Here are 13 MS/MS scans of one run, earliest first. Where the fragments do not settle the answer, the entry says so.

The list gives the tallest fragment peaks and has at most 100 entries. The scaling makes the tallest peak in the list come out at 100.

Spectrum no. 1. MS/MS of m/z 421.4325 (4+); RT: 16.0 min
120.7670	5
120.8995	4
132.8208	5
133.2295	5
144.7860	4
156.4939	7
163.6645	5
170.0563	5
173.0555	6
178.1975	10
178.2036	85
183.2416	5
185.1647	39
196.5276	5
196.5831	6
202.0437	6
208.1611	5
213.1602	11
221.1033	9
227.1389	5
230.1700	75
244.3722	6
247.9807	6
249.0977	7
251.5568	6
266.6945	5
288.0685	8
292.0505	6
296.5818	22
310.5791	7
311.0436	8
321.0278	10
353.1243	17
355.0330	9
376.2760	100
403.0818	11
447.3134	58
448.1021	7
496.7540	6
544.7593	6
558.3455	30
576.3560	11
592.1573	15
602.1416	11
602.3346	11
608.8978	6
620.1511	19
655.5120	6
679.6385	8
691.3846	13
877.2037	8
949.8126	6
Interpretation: no peptide assigned

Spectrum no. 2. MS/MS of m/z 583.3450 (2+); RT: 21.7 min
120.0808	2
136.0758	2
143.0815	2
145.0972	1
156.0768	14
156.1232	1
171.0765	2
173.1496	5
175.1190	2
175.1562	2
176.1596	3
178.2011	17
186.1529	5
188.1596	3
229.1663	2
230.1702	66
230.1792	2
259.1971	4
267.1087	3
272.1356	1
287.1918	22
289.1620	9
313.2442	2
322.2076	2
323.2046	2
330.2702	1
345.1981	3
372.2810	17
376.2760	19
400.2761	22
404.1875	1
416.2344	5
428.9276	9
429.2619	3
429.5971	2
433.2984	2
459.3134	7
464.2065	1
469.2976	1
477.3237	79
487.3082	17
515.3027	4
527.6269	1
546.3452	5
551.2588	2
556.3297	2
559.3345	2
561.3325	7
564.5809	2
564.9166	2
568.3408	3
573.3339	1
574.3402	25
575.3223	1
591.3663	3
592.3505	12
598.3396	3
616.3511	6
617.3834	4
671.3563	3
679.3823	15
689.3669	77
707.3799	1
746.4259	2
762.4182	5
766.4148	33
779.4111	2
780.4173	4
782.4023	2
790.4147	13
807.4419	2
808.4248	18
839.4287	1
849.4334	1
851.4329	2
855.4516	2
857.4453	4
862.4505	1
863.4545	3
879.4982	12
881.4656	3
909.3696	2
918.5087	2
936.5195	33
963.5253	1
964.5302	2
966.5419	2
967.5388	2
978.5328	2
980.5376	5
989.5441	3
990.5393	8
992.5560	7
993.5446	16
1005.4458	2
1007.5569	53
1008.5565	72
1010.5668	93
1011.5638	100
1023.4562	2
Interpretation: [TMT6plex]-GLSSDTK[TMT6plex]
Estimated confidence: probable, 85%
PTMs: a TMT 6/10/11-plex tag on the N-terminus and a TMT 6/10/11-plex tag on K7
Order not fixed by the main ion series: none
Peak annotations:
| m/z | ion |
|---|---|
| 376.2760 | y1 |
| 477.3237 | y2 |
| 592.3505 | y3 |
| 679.3823 | y4 |
| 766.4148 | y5 |
| 879.4982 | y6 |
| 287.1918 | b1 |
| 400.2761 | b2 |
| 487.3082 | b3 |
| 574.3402 | b4 |
| 689.3669 | b5 |
| 790.4147 | b6 |
| 575.3223 | y3-NH3 |
| 469.2976 | b3-H2O |
| 556.3297 | b4-H2O |
| 671.3563 | b5-H2O |
| 259.1971 | a1 |
| 372.2810 | a2 |
| 459.3134 | a3 |
| 546.3452 | a4 |
| 762.4182 | a6 |
| 230.1702 | tag ion |

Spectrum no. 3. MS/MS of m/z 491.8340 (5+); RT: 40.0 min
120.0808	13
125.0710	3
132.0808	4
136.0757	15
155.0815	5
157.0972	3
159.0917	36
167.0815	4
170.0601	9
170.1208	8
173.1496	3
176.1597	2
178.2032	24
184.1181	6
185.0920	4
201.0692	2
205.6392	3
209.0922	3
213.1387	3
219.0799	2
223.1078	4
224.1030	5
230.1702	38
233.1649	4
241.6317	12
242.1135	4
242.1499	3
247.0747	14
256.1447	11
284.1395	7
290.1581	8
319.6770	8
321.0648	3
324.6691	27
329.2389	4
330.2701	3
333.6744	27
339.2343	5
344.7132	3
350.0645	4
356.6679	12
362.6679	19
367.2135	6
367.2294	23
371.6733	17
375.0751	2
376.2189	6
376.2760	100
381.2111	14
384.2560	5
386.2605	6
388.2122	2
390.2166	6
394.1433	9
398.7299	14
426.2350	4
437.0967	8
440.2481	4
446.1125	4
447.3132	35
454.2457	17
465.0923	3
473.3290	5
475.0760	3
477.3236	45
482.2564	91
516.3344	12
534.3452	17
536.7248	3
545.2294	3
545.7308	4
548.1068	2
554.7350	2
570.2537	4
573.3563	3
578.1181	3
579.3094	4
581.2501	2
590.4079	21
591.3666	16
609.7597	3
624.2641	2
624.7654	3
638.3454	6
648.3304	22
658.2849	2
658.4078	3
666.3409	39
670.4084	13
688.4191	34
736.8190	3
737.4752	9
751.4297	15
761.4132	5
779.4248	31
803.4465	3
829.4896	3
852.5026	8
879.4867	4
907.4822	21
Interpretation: unknown

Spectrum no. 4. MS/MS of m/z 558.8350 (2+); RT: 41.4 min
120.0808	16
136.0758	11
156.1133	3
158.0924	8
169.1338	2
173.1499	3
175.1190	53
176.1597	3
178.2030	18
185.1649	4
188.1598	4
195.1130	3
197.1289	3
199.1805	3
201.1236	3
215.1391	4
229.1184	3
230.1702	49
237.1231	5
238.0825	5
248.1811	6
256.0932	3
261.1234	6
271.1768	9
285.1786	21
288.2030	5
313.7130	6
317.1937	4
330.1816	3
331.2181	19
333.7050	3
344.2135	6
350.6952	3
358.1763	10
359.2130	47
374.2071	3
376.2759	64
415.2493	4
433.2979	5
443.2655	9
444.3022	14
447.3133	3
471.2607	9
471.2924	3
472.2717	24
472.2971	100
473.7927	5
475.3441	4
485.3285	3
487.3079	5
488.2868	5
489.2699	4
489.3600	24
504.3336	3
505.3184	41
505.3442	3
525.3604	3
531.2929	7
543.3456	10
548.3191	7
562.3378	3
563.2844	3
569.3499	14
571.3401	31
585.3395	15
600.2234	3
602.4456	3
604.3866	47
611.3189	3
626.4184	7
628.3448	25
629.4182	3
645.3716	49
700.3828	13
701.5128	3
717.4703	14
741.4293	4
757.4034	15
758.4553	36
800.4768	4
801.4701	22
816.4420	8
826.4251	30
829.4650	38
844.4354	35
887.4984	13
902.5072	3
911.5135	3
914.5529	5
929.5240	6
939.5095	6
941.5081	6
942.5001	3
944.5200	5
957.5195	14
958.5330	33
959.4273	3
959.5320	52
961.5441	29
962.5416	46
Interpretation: [TMT6plex]-ELPPYLR
Estimated confidence: favoured, 65%
Peak annotations:
| m/z | ion |
|---|---|
| 175.1190 | y1 |
| 288.2030 | y2 |
| 548.3191 | y4 |
| 645.3716 | y5 |
| 758.4553 | y6 |
| 359.2130 | b1 |
| 472.2971 | b2 |
| 569.3499 | b3 |
| 829.4650 | b5 |
| 158.0924 | y1-NH3 |
| 271.1768 | y2-NH3 |
| 531.2929 | y4-NH3 |
| 628.3448 | y5-NH3 |
| 741.4293 | y6-NH3 |
| 331.2181 | a1 |
| 444.3022 | a2 |
| 801.4701 | a5 |
| 358.1763 | int PPY |
| 374.2071 | int PYL |
| 471.2607 | int LPPY |
| 136.0758 | immonium Y |
| 230.1702 | tag ion |

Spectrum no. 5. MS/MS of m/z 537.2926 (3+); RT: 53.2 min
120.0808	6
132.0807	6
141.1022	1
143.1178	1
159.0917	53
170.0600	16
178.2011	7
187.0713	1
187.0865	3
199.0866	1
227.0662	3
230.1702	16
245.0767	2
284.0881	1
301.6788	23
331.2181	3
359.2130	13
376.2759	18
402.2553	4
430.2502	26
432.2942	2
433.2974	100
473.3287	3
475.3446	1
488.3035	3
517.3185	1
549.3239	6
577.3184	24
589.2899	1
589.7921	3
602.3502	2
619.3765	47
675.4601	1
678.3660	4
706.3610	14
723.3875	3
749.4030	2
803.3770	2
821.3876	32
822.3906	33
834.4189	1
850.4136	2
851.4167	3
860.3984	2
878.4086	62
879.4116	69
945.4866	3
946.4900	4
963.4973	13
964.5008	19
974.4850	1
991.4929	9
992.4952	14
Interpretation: none found

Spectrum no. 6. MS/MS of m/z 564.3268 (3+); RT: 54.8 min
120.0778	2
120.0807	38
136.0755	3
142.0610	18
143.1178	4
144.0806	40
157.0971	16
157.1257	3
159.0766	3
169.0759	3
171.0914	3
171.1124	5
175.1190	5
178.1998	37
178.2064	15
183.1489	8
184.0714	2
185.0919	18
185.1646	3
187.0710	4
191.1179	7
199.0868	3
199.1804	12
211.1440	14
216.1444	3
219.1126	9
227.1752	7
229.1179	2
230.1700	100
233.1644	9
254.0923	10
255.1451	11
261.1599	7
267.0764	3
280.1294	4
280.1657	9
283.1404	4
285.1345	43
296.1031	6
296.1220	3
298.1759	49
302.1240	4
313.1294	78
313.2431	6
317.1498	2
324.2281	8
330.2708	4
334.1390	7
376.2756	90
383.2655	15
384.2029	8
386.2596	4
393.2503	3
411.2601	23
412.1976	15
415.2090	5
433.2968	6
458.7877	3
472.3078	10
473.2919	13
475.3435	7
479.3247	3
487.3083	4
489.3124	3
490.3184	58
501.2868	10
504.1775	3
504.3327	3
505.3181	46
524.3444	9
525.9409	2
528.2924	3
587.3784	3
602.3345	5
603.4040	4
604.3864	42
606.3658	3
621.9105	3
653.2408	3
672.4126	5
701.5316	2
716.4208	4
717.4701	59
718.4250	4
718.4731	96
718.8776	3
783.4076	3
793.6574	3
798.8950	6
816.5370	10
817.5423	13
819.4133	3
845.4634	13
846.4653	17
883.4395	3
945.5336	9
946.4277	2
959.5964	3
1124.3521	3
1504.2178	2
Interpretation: none found

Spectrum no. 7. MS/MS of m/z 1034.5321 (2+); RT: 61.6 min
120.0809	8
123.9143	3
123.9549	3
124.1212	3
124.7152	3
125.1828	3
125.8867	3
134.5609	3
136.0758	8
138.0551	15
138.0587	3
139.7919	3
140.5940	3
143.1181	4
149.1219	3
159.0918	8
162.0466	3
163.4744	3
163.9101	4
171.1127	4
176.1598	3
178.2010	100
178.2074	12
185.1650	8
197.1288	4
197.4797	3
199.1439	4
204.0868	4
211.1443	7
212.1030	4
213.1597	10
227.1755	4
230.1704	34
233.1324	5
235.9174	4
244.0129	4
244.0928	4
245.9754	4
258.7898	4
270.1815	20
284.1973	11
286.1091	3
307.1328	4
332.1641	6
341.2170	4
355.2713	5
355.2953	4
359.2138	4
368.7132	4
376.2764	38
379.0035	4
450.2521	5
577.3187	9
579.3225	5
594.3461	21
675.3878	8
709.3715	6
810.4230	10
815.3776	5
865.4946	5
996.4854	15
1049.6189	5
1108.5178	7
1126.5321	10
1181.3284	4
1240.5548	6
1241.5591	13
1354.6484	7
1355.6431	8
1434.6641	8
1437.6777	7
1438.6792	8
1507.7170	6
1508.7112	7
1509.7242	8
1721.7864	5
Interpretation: unassigned

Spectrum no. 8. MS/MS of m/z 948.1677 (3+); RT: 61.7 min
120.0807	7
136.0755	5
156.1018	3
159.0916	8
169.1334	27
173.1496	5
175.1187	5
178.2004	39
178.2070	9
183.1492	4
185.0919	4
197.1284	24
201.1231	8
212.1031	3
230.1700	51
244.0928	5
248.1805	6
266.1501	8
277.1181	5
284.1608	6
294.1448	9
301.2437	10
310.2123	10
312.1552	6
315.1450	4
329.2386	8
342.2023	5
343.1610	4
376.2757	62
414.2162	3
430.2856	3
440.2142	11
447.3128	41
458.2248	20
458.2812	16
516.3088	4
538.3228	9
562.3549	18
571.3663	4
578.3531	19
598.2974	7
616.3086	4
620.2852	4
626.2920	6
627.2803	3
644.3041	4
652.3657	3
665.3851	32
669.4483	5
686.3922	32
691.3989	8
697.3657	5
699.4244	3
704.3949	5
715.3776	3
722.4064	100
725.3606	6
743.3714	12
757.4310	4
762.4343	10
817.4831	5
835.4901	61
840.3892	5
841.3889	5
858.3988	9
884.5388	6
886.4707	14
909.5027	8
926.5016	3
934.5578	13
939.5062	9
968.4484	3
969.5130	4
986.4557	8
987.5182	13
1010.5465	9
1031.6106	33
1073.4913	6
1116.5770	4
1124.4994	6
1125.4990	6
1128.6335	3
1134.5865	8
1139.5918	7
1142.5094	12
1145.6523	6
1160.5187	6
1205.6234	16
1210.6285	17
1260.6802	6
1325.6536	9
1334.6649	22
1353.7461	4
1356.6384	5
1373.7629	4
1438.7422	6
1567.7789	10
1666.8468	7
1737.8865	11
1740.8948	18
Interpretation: no reliable match

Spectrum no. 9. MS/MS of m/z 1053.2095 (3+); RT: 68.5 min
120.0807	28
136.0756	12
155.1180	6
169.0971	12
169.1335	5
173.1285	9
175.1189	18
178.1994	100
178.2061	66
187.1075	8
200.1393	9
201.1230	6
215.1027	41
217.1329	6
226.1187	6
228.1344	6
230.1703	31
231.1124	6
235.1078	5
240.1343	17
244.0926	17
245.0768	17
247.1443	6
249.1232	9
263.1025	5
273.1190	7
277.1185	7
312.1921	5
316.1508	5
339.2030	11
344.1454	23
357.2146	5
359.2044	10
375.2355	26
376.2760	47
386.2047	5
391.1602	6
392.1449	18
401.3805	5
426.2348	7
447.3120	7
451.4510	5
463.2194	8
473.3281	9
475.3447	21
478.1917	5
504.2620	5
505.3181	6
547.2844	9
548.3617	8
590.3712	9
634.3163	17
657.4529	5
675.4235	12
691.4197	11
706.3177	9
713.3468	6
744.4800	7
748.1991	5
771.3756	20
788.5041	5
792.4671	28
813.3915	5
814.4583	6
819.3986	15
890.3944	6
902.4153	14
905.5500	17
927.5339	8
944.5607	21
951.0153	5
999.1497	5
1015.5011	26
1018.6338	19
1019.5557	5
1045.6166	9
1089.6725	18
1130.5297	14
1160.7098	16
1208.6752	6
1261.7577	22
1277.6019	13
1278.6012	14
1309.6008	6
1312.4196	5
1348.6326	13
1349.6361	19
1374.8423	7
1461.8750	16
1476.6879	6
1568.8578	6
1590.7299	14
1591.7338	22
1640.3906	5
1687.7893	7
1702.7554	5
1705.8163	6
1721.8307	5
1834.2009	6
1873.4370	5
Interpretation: no peptide assigned

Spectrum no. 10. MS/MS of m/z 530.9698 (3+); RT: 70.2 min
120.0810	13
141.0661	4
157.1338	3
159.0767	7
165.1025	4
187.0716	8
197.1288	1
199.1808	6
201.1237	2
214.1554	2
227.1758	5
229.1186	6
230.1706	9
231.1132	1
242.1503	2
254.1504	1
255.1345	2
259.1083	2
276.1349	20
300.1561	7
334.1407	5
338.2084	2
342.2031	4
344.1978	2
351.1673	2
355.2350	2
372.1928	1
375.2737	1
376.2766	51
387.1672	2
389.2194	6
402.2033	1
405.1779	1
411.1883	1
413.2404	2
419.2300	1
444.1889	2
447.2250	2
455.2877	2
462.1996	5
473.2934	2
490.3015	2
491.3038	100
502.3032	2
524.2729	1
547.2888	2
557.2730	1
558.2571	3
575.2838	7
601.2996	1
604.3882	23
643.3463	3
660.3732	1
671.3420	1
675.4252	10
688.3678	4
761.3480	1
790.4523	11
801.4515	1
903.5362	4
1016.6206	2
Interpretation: none found

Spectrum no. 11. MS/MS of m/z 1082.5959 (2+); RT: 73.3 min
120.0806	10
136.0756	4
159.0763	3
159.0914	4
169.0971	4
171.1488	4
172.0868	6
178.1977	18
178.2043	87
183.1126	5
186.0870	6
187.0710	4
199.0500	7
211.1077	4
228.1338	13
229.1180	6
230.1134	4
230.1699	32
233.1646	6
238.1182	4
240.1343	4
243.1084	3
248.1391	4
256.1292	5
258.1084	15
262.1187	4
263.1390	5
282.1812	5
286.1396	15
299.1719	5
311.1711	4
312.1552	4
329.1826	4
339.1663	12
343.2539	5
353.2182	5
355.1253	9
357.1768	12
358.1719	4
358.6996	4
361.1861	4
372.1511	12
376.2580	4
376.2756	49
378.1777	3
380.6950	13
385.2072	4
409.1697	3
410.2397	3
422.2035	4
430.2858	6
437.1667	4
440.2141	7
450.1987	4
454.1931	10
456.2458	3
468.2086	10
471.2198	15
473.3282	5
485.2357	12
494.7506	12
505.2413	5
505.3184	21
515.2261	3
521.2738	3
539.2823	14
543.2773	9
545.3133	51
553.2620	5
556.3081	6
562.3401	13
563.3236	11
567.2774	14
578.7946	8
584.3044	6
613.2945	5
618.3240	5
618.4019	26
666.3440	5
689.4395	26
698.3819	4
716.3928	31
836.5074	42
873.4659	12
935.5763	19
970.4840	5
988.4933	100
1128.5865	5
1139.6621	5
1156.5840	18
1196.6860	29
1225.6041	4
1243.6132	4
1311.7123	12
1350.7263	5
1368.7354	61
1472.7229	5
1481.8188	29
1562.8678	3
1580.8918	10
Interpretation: none found

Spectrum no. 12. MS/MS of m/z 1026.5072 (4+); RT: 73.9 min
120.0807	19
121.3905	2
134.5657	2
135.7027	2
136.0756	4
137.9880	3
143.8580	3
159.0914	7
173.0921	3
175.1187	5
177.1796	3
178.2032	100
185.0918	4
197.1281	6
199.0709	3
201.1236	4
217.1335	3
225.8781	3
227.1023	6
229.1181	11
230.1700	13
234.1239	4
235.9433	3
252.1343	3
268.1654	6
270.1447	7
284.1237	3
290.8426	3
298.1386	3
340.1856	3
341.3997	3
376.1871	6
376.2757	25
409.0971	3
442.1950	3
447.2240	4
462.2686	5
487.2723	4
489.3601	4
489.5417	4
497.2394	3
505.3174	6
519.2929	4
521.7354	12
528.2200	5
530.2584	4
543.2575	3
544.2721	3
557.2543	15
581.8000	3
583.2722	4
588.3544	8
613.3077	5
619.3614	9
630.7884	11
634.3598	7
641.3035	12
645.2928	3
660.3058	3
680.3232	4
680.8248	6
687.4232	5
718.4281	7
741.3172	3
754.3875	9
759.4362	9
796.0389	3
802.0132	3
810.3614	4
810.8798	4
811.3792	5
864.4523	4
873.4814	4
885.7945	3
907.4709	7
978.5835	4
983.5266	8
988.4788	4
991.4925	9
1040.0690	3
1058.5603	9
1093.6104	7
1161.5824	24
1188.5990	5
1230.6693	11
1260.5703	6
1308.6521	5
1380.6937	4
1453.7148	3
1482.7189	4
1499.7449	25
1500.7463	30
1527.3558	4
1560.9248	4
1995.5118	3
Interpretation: no confident match

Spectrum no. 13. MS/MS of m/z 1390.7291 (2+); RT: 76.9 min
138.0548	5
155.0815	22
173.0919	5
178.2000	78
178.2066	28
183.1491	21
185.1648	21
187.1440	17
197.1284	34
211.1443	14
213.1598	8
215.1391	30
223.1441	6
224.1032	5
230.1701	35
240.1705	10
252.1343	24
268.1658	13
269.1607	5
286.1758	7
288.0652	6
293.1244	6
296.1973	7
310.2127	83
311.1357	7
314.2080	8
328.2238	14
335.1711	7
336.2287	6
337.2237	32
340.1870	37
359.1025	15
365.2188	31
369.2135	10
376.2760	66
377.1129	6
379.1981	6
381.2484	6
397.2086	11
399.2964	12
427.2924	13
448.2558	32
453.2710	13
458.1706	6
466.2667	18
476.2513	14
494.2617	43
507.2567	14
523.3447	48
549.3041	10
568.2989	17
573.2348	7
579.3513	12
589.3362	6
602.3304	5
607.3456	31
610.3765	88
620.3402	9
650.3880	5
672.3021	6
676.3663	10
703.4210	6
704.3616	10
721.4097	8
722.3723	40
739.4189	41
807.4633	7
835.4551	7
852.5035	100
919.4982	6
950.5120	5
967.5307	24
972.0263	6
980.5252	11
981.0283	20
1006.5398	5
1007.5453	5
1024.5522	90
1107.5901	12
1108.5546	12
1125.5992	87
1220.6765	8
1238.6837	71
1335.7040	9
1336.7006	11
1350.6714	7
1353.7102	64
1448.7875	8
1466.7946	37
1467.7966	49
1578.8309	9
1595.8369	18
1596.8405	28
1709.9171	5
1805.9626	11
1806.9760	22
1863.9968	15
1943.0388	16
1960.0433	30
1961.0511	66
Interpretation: unidentified

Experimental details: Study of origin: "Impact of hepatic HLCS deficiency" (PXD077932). Organism: Mus musculus. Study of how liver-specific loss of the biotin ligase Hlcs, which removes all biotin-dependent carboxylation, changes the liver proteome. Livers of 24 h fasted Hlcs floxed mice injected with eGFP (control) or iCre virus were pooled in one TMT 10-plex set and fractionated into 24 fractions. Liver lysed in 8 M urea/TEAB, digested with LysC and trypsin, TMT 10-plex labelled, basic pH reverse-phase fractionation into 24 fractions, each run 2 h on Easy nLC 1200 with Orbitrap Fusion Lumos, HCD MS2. Conditions of this sample: run type: fraction series; material: liver; genotype: Hlcs floxed; time: 24 h fasted; tmt mix: eGFP-injected control and iCre-injected Hlcs liver knockout; fraction: 2. The protease used was trypsin. The instrument was Orbitrap Fusion Lumos, and the fragmentation method was HCD.